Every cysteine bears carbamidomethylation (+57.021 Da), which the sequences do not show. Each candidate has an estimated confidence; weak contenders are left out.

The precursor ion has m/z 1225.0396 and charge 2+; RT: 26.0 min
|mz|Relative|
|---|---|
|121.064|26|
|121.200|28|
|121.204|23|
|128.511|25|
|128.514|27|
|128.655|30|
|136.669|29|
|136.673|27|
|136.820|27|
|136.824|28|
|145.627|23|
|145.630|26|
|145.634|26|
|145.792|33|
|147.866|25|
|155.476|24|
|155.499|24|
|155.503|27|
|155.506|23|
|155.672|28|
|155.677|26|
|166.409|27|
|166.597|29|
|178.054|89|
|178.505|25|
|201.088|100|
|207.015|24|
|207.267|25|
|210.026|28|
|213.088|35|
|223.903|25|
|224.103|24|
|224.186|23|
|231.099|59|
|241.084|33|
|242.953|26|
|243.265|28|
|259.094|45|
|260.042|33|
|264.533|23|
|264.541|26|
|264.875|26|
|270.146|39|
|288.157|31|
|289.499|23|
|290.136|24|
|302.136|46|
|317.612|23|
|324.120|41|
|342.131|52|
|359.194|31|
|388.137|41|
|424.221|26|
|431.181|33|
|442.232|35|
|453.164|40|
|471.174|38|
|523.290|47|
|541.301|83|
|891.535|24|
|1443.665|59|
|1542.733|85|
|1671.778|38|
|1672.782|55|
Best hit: SSIATVLETSHDSDVEEETEAEA
Assignment confidence: 0.90
Runners-up: -
Modified residues: none
Formula: C99H157N25O47
Theoretical neutral mass: 2448.0664 Da
Precursor mass error: -0.7 ppm
Matched intensity: 32%
Cleavages seen: 6 of 22
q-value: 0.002
Protein match: Sec translocon accessory complex subunit YajC (KsCSTR_05340, Q1Q040)
Protein positions: 92-114
Species: Kuenenia stuttgartiensis
Precursor neutral mass: 2448.065 Da
Fragment annotation:
201.088 y2-H2O+
1542.733 b15+
541.301 b6-H2O+
1443.665 b14+
1672.782 b16+ isotope
302.136 SDV internal
388.137 EEE internal
270.146 b3-H2O+
1671.778 b16+
442.232 b5-H2O+
431.181 SDVE internal
288.157 b3+
359.194 b4+
290.136 y3+

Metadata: Species sampled: Candidatus Kuenenia stuttgartensis. Sample conditions: run type: fraction series; strain: CSTR1; material: cell extract; extract: size exclusion fraction F3 (0.5 mL); fraction: F3. Protease: trypsin. MS/MS on Orbitrap Fusion, fragmentation by HCD.